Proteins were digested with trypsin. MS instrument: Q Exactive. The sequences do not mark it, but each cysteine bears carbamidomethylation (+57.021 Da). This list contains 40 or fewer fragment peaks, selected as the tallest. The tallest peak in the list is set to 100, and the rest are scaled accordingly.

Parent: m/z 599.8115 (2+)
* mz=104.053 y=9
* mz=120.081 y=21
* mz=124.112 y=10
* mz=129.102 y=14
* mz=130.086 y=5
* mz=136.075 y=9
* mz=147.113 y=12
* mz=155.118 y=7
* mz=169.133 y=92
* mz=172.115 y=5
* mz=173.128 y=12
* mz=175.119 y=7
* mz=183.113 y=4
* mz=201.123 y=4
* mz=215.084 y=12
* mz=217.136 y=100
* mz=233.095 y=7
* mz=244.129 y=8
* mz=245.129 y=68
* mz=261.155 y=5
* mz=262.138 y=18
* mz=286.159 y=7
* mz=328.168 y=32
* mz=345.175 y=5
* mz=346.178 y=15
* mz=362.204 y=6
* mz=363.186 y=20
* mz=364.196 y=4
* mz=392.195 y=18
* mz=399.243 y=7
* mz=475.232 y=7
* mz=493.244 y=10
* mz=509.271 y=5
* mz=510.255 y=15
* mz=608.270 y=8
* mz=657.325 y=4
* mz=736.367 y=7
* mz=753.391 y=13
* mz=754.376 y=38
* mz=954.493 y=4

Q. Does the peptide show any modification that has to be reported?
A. Yes (deamidation on N9).

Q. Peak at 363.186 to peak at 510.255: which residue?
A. The peaks are 147.069 apart, matching phenylalanine (F) with residue mass 147.068.

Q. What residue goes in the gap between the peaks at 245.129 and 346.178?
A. The distance between the peaks is 101.049, which fits the residue mass of threonine (T), 101.048.

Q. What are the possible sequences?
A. IMTVPFFTN(+0.98)K - very likely, 95%

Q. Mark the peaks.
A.
| m/z | ion |
|---|---|
| 104.053 | immonium M |
| 120.081 | immonium F |
| 129.102 | y1-H2O+ |
| 130.086 | y1-NH3+ |
| 147.113 | y1+ |
| 173.128 | int. TV-CO |
| 183.113 | int. TV-H2O |
| 201.123 | int. TV |
| 215.084 | int. MT-H2O |
| 217.136 | a2+ |
| 233.095 | int. MT |
| 244.129 | y2-H2O+ |
| 245.129 | b2+ |
| 262.138 | y2+ |
| 328.168 | b3-H2O+ |
| 345.175 | y3-H2O+ |
| 346.178 | b3+ |
| 363.186 | y3+ |
| 392.195 | int. PFF |
| 493.244 | int. PFFT |
| 510.255 | y4+ |
| 608.270 | int. PFFTN(+0.98) |
| 657.325 | y5+ |
| 736.367 | y6-H2O+ |
| 754.376 | y6+ |
| 954.493 | y8+ |

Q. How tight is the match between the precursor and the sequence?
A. Theoretical m/z = 599.8125, thus error = -1.6 ppm.

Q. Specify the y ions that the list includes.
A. y1, y2, y3, y4, y5, y6 and y8.